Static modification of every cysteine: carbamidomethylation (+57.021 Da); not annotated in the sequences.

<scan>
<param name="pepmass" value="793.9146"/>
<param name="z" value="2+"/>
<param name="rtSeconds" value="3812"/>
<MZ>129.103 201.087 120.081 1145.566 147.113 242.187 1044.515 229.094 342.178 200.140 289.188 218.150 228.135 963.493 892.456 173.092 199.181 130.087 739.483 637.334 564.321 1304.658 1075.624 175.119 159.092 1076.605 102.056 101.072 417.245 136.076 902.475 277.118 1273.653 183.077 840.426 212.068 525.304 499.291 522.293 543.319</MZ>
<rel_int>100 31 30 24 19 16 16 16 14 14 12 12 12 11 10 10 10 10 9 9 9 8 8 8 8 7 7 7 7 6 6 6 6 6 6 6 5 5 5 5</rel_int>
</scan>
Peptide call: EALKTGFFEFQAAK - secure
Modified residues: none | Calculated monoisotopic mass: 1585.8140 Da | Taxon: Homo sapiens | Residues the ladder does not order: E1-A2, G6-F7, F8-F10
Fragment matches:
- y1, 147.113
- y2, 218.150
- y3, 289.188
- y4, 417.245
- y7, 840.426
- y9, 1044.515
- y10, 1145.566
- y11, 1273.653
- y11^2+, 637.334
- b2, 201.087
- b5, 543.319
- y1-H2O, 129.103
- y1-NH3, 130.087
- y2-H2O, 200.140
- b2-H2O, 183.077
- b5-H2O, 525.304
- a1, 102.056
- a2, 173.092
- int(LK), 242.187
- int(FE), 277.118
- immonium Q, 101.072
- immonium F, 120.081

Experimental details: The biological material was derived from Homo sapiens. Digested with trypsin. Fragmentation = HCD.